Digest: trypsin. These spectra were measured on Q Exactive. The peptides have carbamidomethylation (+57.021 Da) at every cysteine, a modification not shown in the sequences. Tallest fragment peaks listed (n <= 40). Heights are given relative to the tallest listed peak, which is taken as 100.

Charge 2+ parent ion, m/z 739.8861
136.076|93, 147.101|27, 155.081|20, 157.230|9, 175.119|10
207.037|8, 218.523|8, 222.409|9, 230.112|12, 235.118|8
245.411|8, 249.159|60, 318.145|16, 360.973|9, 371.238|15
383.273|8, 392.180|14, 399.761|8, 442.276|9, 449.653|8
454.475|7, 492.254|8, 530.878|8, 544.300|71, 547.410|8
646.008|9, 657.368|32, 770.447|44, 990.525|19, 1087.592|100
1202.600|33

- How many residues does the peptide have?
  13 residues.

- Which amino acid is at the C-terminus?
  Arginine, written R.

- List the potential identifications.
  IYDPGYLNTAPVR, secure, 99%

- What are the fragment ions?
  175.119  y1
371.238  y3
442.276  y4
657.368  y6
770.447  y7
990.525  y9
1087.592  y10
544.300  y10 2+
1202.600  y11
392.180  b3
249.159  a2
155.081  int. PG
318.145  int. PGY
136.076  imm. Y